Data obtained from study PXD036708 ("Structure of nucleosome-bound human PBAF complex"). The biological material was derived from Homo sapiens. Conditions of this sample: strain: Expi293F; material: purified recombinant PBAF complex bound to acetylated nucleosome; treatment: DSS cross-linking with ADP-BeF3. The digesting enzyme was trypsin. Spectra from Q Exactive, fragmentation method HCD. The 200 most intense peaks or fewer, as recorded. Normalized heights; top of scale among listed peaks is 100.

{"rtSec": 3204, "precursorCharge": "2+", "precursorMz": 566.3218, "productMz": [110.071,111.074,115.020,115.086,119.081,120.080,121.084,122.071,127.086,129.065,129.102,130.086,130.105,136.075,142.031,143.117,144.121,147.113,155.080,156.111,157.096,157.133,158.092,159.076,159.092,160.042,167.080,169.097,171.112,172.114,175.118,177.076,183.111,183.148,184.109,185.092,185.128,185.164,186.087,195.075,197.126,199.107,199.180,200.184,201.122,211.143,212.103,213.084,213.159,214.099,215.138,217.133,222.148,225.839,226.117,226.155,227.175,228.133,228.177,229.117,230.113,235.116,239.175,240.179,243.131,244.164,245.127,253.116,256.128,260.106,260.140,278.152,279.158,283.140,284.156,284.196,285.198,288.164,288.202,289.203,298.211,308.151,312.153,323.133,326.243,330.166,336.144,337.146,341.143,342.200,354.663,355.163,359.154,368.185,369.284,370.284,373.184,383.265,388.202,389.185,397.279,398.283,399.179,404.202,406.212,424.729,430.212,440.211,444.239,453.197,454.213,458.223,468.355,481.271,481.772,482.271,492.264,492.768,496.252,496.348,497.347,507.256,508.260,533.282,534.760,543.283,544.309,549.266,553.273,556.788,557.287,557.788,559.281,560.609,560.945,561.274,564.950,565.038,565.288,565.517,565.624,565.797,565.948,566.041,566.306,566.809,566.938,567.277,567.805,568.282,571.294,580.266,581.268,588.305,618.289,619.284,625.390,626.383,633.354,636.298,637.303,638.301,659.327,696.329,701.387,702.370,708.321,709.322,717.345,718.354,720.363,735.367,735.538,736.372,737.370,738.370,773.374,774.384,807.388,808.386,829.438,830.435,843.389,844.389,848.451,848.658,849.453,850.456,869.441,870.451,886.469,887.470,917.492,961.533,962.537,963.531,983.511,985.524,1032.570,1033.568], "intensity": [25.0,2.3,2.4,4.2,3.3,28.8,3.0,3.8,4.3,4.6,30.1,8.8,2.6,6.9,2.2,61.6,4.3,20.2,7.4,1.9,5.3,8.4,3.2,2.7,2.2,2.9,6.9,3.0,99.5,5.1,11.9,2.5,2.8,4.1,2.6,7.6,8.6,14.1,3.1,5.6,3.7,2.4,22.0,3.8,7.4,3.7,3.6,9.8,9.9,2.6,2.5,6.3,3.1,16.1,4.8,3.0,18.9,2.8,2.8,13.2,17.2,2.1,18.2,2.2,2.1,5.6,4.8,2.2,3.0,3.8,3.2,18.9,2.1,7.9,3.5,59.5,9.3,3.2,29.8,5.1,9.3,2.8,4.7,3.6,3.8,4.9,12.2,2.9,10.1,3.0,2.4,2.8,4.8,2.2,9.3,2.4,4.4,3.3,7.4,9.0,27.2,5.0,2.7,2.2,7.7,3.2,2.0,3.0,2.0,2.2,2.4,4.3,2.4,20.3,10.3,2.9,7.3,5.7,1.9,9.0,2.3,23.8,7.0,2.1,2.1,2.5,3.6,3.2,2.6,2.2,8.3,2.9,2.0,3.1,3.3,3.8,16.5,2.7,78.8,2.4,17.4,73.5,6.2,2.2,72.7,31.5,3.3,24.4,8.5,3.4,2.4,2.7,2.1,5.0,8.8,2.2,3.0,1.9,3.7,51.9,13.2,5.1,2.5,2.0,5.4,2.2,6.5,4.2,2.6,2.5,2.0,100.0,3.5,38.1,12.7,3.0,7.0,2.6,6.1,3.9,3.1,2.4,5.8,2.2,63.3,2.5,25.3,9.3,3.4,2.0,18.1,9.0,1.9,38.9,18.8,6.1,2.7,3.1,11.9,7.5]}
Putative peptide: VALLVETQMK (99%)
Mods: none; Cleavages seen: 9 of 9; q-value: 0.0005; Neutral mass: 1130.629 Da; Order taken from the database: none
Marked peaks: y1-H2O = 129.102 | y1-NH3 = 130.086 | y1-H2O 13C = 130.105 | a2 = 143.117 | a2 13C = 144.121 | y1 = 147.113 | internal AL-CO = 157.133 | b2 = 171.112 | b2 13C = 172.114 | internal AL = 185.128 | internal LV-CO = 185.164 | internal LL-CO = 199.180 | internal LL-CO 13C = 200.184 | internal VE-CO = 201.122 | internal TQ-H2O = 212.103 | internal LV = 213.159 | internal LL = 227.175 | internal LL 13C = 228.177 | internal VE = 229.117 | internal TQ = 230.113 | internal QM = 260.106 | y2-H2O = 260.140 | y2 = 278.152 | y2 13C = 279.158 | b3 = 284.196 | b3 13C = 285.198 | internal ALL = 298.211 | internal VET-H2O = 312.153 | internal LLV = 326.243 | internal VET = 330.166 | internal ETQ-H2O = 341.143 | internal LVE = 342.200 | internal ETQ = 359.154 | y6 2+ = 368.185 | a4 = 369.284 | a4 13C = 370.284 | y3-H2O = 388.202 | y3-NH3 = 389.185 | b4 = 397.279 | b4 13C = 398.283 | y3 = 406.212 | y7 2+ = 424.729 | internal VETQ = 458.223 | a5 = 468.355 | y8 2+ = 481.271 | y8 2+ 13C = 481.772 | y8 2+ 13C2 = 482.271 | b5 = 496.348 | b5 13C = 497.347 | y4 = 507.256 | y4 13C = 508.260 | y5-H2O = 618.289 | b6 = 625.390 | y5 = 636.298 | y5 13C = 637.303 | y5 13C2 = 638.301 | y6 = 735.367 | y6 13C = 736.372 | y6 13C2 = 737.370 | y6 13C3 = 738.370 | y7 = 848.451 | y7 13C = 849.453 | y7 13C2 = 850.456 | y8 = 961.533 | y8 13C = 962.537 | b9 = 985.524 | y9 = 1032.570 | y9 13C = 1033.568